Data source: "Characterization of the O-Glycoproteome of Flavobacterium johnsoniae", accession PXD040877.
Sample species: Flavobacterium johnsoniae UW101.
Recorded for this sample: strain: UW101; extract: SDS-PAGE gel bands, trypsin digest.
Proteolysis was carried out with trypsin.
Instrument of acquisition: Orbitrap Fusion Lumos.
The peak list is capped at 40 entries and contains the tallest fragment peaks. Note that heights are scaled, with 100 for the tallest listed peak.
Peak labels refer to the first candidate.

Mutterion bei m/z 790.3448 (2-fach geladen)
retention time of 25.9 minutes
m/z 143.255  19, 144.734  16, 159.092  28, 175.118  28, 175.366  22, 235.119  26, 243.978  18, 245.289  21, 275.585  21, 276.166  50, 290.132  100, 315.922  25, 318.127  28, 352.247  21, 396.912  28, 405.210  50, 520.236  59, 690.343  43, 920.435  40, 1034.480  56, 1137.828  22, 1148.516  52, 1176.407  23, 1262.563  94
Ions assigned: {"y1": 175.118, "y2": 276.166, "y3": 405.210, "y4": 520.236, "y6": 690.343, "y8": 920.435, "y9": 1034.480, "y10": 1148.516, "y11": 1262.563, "b2": 318.127, "a2": 290.132, "W immonium": 159.092}
Ranking:
1. MWNNNETAVN[+0.9840]ETR (high)
PTMs: deamidation on N10 | Observed mass: 1578.675 Da | Residues the ladder does not order: M1-W2, E6-T7, A8-V9